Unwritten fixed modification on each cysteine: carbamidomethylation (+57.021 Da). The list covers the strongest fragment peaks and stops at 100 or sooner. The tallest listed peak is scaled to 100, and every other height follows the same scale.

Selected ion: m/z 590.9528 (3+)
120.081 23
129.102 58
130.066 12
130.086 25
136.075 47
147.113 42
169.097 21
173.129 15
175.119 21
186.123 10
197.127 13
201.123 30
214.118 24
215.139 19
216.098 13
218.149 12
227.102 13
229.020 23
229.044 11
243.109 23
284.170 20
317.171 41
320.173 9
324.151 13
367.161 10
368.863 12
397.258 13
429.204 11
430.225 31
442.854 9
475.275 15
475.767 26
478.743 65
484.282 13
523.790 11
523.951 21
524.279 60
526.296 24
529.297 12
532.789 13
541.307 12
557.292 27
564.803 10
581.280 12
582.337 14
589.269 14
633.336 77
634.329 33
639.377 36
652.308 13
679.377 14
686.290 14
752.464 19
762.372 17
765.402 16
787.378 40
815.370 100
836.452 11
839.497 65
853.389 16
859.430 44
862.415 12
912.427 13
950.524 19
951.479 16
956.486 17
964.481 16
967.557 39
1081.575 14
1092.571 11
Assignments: 175.119 [y1 +R] | 633.336 [y5] | 317.171 [y5(2+)] | 762.372 [y6 +E] | 859.430 [y7 +P] | 430.225 [y7(2+)] | 956.486 [y8 +P] | 478.743 [y8(2+)] | 589.269 [b5] | 815.370 [b7 +PE] | 912.427 [b8 +P] | 320.173 [y2-H2O] | 787.378 [a7] | 136.075 [immonium Y]
Shortlist:
  YGPRDPEPPEPPTYR (0.90)
Modifications: none | Monoisotopic mass: 1769.8373 Da | Precursor error: -0.4 ppm | Bond coverage: 6 of 14 | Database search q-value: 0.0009 | Protein's organism: Homo sapiens | Precursor neutral mass: 1769.837 Da

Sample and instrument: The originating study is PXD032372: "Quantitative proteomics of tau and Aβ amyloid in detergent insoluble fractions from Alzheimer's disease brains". Sample from Homo sapiens. Conditions of this sample: material: frontal cortex; clinical group: Alzheimer's disease. The protein sample was treated with trypsin for digestion. Spectra were acquired by HCD fragmentation; the instrument was Orbitrap Eclipse.